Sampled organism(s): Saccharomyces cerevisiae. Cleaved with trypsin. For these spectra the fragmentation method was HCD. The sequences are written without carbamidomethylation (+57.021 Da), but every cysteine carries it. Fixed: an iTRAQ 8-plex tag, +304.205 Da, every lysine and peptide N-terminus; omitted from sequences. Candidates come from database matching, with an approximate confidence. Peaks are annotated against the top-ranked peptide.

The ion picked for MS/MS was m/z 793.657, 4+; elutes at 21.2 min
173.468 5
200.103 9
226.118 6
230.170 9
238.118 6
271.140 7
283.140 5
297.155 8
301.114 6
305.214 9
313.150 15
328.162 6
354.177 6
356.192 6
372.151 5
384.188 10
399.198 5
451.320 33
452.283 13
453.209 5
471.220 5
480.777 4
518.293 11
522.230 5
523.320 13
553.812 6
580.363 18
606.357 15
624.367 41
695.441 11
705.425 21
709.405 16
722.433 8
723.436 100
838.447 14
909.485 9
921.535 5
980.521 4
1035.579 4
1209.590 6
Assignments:
- y1 +K, 451.320
- y2 +E, 580.363
- y3 +E, 709.405
- y4 +E, 838.447
- y5 +A, 909.485
- y6 +A, 980.521
- y9 +GGD, 1209.590
- b1 +F, 452.283
- b2 +A, 523.320
- b3 +T, 624.367
- b4 +V, 723.436
- b6 +PT, 921.535
- b8 +GG, 1035.579
- b3-H2O, 606.357
- b4-H2O, 705.425
- a4, 695.441
- int(AAG), 200.103
- int(AAAG), 271.140
- int(AGGD), 301.114
- int(PTGG), 313.150
- int(PTGGA), 384.188
- int(PTGGAS), 471.220
- cleaved tag, 305.214
Sequences that fit:
  FATVPTGGASSAAAGAAGAAAGGDAAEEEK (confidence 0.90)
Molecular formula: C120[13C]14H215N37[15N]2O49
Calculated monoisotopic mass: 3170.5941 Da
Explained intensity: 79%
Backbone bonds with an ion: 13 of 29
Species: Saccharomyces cerevisiae
Order not fixed by the main ion series: P5-T6, A9-A21, G22-D24